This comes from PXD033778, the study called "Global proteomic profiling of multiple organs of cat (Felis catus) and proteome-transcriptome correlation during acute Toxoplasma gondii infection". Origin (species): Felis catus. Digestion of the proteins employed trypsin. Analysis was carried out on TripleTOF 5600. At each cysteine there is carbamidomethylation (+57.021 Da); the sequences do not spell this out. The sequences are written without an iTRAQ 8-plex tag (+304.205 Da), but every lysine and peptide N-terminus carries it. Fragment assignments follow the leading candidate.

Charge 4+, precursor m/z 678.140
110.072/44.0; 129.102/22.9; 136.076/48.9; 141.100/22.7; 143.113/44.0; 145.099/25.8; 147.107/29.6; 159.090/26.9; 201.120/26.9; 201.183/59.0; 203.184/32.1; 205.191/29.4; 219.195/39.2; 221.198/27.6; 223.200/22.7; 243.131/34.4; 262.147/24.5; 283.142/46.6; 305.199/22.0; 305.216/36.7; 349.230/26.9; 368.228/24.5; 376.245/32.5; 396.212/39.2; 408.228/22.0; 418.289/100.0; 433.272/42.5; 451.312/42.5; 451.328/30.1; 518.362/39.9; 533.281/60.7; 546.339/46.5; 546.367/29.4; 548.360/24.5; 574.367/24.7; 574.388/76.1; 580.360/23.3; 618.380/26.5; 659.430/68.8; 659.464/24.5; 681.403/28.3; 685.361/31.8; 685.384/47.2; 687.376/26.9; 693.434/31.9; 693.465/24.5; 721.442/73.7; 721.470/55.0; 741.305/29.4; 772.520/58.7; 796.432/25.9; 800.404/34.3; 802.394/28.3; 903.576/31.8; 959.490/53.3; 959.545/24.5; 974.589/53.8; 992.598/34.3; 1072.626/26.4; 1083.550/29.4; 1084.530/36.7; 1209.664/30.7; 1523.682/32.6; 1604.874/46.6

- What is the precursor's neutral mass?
  2708.531 Da, from (m/z − 1.00728) × 4.

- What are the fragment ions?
  418.289 = b1, 574.388 = b3, 721.442 = b4, 533.281 = internal PANIH, 974.589 = b7-H2O, 959.490 = y5, 136.076 = imm Y, 1604.874 = y11, 110.072 = imm H, 451.312 = y1, 992.598 = b7, 903.576 = b6-H2O, 1209.664 = y7, 681.403 = y3, 796.432 = y4, 580.360 = y2

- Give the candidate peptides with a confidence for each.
  LVGFISAIPANIHIYDTEK, confident